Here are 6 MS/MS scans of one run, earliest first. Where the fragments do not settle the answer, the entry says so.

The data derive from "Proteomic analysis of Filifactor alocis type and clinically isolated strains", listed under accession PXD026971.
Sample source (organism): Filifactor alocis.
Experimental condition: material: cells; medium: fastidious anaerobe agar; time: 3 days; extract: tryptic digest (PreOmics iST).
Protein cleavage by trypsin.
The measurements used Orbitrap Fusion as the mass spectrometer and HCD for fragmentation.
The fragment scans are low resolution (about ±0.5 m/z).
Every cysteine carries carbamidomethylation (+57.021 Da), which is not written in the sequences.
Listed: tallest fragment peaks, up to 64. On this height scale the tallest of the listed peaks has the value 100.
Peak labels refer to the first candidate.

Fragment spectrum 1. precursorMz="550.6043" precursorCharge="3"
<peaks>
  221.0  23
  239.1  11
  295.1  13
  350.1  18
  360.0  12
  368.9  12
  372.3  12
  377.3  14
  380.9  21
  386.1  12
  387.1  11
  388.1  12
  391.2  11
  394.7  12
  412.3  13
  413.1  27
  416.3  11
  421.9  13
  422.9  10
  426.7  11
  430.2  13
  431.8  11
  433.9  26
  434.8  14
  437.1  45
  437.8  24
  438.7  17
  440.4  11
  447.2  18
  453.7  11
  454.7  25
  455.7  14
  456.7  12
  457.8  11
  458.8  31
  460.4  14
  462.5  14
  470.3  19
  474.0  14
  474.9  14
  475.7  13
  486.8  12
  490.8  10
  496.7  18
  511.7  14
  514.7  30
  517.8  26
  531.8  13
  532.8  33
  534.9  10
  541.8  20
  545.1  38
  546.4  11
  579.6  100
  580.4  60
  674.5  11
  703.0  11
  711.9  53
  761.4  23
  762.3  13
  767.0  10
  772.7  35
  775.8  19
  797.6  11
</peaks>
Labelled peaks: 416.3 -> y3, 761.4 -> y6, 431.8 -> y7²⁺, 532.8 -> y9²⁺, 711.9 -> y12²⁺, 775.8 -> y13²⁺, 394.7 -> b7²⁺, 674.5 -> y5 or b12²⁺, 762.3 -> y6 M+1
Peptide call: VKDNEN[+0.9840]STSEEIRK
Reliability: medium
Other possibilities: VKDN[+0.9840]ENSTSEEIRK (very low)
Positional isomers that this scan does not fully resolve.

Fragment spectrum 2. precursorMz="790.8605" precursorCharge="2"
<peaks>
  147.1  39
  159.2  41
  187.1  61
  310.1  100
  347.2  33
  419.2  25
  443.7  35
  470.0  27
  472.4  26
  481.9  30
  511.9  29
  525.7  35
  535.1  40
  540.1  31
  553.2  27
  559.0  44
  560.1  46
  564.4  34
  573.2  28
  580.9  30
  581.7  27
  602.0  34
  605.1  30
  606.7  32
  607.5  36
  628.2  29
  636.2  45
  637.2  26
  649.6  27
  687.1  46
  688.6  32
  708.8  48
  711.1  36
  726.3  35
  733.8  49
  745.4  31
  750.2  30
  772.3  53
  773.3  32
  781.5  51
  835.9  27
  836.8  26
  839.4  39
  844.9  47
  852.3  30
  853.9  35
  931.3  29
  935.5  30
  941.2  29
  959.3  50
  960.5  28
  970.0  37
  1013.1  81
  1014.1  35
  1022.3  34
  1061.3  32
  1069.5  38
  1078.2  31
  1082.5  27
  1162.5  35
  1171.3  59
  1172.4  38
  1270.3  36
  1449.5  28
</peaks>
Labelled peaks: 147.1 -> y1, 310.1 -> y2, 636.2 -> y5, 959.3 -> y8, 187.1 -> b2, 419.2 -> b4, 1171.3 -> b11, 1270.3 -> b12, 781.5 -> parent-H2O²⁺, 960.5 -> y8 M+1, 1172.4 -> b11 M+1
Peptide call: GEMTSDDAHNLVYK as its M+1 isotope
Reliability: high
Calculated monoisotopic mass: 1578.6984 Da

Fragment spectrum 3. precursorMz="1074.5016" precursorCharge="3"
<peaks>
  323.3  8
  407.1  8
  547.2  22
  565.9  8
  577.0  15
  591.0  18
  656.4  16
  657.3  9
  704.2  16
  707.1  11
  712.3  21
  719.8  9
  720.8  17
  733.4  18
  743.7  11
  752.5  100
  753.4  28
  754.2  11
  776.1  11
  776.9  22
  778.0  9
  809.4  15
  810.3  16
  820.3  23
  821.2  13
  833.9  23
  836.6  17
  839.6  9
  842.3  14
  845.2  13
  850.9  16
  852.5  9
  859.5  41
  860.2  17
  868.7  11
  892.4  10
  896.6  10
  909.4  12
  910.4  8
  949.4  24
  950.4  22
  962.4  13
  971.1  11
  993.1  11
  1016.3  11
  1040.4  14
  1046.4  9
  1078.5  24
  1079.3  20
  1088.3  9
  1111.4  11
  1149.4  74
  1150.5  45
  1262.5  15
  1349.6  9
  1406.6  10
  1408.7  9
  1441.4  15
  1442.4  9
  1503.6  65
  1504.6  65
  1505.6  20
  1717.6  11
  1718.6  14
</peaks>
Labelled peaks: 547.2 -> y5, 733.4 -> y7, 820.3 -> y8, 949.4 -> y9, 1078.5 -> y10, 1149.4 -> y11, 1262.5 -> y12, 1349.6 -> y13, 1406.6 -> y14, 1503.6 -> y15, 752.5 -> y15²⁺, 833.9 -> y16²⁺, 809.4 -> b8, 1111.4 -> b11, 656.4 -> b13²⁺, 720.8 -> b14²⁺, 1717.6 -> b16, 859.5 -> b16²⁺, 1046.4 -> y20-H2O²⁺, 971.1 -> b19-H2O²⁺, 821.2 -> y8 M+1, 1079.3 -> y10 M+1, 1150.5 -> y11 M+1, 1504.6 -> y15 M+1, 1718.6 -> b16 M+1
Peptide call: GQHGGQIMSTNSIENYPGSIAEESGESLTAR as its M+1 isotope
Reliability: high
Calculated monoisotopic mass: 3219.4738 Da

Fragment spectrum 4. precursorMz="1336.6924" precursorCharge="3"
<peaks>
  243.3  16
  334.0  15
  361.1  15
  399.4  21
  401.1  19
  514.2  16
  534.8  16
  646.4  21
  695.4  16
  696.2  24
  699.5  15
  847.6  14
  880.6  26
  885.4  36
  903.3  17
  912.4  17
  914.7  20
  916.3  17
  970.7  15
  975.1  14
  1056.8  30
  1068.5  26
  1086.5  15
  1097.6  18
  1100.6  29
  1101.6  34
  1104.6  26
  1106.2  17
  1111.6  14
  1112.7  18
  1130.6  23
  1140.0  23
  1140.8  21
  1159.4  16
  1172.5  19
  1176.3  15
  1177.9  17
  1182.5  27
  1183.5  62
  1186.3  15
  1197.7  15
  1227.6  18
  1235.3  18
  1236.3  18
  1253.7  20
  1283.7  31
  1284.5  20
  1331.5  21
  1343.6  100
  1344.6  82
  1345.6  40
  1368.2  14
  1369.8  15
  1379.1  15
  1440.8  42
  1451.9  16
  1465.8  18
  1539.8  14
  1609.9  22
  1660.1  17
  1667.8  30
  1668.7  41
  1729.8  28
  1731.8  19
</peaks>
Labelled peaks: 401.1 -> y3, 514.2 -> y4, 885.4 -> y7, 1111.6 -> y9, 1283.7 -> y11, 1609.9 -> y15, 1140.0 -> y22²⁺, 1253.7 -> y25²⁺, 1667.8 -> y33²⁺, 1731.8 -> y34²⁺, 334.0 -> b3, 1729.8 -> b17, 970.7 -> b19²⁺, 1056.8 -> b21²⁺, 1130.6 -> y22-H2O²⁺, 1104.6 -> b22-H2O²⁺, 1235.3 -> b25²⁺ or b37³⁺
Peptide call: FADVLQPGNHGTTYGGNPIATNTAAAALTAIIENKLPER as its M+1 isotope
Reliability: low
Other possibilities: FADVLQPGNHGTTYGGNPIATN[+0.9840]TAAAALTAIIENKLPER (very low); FADVLQPGN[+0.9840]HGTTYGGNPIATNTAAAALTAIIENKLPER (very low)
The extra dalton could be deamidation or an isotope peak.

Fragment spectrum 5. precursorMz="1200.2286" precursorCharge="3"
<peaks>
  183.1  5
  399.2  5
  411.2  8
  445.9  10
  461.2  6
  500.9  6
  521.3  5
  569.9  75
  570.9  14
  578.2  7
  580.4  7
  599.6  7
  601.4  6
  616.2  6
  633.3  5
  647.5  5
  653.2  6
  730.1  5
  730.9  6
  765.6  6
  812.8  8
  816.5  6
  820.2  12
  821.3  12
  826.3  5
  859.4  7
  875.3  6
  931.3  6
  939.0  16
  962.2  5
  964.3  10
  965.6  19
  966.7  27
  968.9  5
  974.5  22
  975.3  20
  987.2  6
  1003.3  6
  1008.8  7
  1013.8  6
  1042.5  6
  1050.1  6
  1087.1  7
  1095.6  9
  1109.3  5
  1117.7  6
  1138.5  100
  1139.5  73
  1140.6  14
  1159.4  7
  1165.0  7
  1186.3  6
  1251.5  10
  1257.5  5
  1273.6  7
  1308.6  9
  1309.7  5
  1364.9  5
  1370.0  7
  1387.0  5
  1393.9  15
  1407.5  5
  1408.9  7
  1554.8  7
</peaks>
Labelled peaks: 445.9 -> y4, 616.2 -> y6, 521.3 -> y11²⁺, 1138.5 -> y12, 569.9 -> y12²⁺, 1251.5 -> y13, 1308.6 -> y14, 1407.5 -> y15, 730.1 -> b7, 939.0 -> b16²⁺, 1095.6 -> b19²⁺, 826.3 -> y9-NH3, 965.6 -> y20-H2O²⁺ or b17-H2O²⁺, 974.5 -> y20²⁺ or b17²⁺, 1139.5 -> y12 M+1, 1309.7 -> y14 M+1
Peptide call: ELGDDEAHEM[+15.9949]DEDFLNAIEVGLPPTGGLGIGVDR as its M+2 isotope
Reliability: medium
Other possibilities: ELGDDEAHEM[+15.9949]DEDFLN[+0.9840]AIEVGLPPTGGLGIGVDR as its M+1 isotope (very low)
The extra dalton could be deamidation or an isotope peak.

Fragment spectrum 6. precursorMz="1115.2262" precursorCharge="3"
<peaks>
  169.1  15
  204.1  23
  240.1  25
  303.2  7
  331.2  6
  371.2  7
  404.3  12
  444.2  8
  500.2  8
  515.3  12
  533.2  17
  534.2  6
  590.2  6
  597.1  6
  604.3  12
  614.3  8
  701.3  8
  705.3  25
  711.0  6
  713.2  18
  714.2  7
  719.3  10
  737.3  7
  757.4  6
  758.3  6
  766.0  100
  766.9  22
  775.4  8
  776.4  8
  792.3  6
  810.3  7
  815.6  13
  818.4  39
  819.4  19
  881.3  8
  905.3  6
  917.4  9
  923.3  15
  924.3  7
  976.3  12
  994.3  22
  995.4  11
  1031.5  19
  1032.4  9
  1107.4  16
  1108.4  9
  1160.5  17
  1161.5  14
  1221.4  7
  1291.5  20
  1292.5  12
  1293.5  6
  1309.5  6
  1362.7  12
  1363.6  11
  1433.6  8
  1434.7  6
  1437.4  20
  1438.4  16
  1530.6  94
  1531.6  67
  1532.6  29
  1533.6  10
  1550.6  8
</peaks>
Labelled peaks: 204.1 -> y2, 303.2 -> y3, 404.3 -> y4, 533.2 -> y5, 604.3 -> y6, 705.3 -> y7, 818.4 -> y8, 917.4 -> y9, 1031.5 -> y10, 1160.5 -> y11, 1291.5 -> y12, 1362.7 -> y13, 1433.6 -> y14, 590.2 -> b5, 737.3 -> b6, 923.3 -> b7, 994.3 -> b8, 1107.4 -> b9, 1221.4 -> b10, 1437.4 -> b12, 1550.6 -> b13, 515.3 -> y5-H2O, 905.3 -> b7-H2O, 976.3 -> b8-H2O, 719.3 -> b6-H2O or b12²⁺, 534.2 -> y5 M+1, 819.4 -> y8 M+1, 924.3 -> b7 M+1, 995.4 -> b8 M+1, 1032.4 -> y10 M+1, 1108.4 -> b9 M+1, 1161.5 -> y11 M+1, 1292.5 -> y12 M+1, 1363.6 -> y13 M+1, 1434.7 -> y14 M+1, 1438.4 -> b12 M+1
Peptide call: ITMDEFWALNTDIFVP[+15.9949]AAMENVLTAETVGK as its M+1 isotope
Reliability: low
Other possibilities: ITMDEFWALNTDIFVPAAM[+15.9949]ENVLTAETVGK as its M+1 isotope (very low)
Positional isomers that this scan does not fully resolve.